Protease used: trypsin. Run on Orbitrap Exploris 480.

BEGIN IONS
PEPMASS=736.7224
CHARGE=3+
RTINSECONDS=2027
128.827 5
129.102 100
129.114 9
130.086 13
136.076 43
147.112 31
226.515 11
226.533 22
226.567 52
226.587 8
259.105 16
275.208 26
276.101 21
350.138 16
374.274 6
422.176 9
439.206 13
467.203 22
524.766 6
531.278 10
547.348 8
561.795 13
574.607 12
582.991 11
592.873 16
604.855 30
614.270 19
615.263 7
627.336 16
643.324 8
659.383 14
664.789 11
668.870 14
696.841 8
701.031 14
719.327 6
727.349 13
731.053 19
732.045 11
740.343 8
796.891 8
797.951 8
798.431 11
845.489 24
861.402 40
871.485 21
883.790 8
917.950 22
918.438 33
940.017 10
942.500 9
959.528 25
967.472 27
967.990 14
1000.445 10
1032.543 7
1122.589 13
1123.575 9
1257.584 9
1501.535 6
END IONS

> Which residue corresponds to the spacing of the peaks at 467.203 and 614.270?
Observed difference: 147.067. Matching residue: phenylalanine (F). Residue mass: 147.068.

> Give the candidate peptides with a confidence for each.
1. SGNAHFLASDDRHAIELVKK, 99%

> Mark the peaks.
y1-H2O at 129.102, imm. R at 129.114, y1-NH3 at 130.086, y1 at 147.112, b3 at 259.105, y2 at 275.208, y3 at 374.274, a5 at 439.206, b5 at 467.203, y9++ at 547.348, y10++ at 604.855, b6 at 614.270, b7 at 727.349, precursor-NH3+++ at 731.053, b14++ at 740.343, b15++ at 796.891, y14++ at 797.951, b16++ at 861.402, y15++ at 871.485, b17++ at 917.950, y16++ at 940.017, b18++ at 967.472, b10 at 1000.445, y18++ at 1032.543